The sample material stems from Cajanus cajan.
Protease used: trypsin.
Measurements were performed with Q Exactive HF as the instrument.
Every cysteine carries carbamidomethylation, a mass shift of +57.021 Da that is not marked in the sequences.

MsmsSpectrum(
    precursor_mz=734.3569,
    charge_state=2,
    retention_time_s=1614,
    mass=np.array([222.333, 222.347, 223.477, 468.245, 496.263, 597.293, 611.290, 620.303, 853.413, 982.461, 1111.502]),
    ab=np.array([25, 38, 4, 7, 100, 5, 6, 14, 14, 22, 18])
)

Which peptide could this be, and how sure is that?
{"EVKEELEDPHSR": 0.99}

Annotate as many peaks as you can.
| m/z | ion |
|---|---|
| 496.263 | y4 |
| 611.290 | y5 +D |
| 853.413 | y7 +LE |
| 982.461 | y8 +E |
| 1111.502 | y9 +E |
| 620.303 | y10++ +K |
| 468.245 | b4-H2O |
| 597.293 | b5-H2O |

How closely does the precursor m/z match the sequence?
Error in ppm: -0.6 (calculated m/z 734.3573).